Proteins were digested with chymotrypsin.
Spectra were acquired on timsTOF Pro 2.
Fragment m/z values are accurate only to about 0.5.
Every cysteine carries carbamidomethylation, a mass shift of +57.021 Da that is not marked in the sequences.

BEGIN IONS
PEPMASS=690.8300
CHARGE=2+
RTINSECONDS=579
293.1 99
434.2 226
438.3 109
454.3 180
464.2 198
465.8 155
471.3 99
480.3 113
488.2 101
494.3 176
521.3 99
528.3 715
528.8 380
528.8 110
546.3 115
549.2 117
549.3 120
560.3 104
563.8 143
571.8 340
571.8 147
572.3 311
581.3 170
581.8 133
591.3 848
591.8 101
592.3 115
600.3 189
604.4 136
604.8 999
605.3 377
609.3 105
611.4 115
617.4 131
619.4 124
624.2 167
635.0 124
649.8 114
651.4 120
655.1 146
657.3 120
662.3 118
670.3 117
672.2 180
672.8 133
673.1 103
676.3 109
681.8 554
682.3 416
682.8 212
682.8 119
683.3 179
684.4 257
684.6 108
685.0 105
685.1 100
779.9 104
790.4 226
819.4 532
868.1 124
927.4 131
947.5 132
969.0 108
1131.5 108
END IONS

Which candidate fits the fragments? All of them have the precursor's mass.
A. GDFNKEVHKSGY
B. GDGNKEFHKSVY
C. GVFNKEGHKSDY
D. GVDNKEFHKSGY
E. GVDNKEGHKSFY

Choice A, GDFNKEVHKSGY.

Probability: 0.99
What each peak is: 454.3 (y4) | 591.3 (y5) | 819.4 (y7) | 947.5 (y8) | 604.8 (y10²⁺) | 662.3 (y11²⁺) | 434.2 (b4) | 790.4 (b7) | 927.4 (b8) | 528.3 (b9²⁺) | 571.8 (b10²⁺) | 681.8 (prec-H2O²⁺)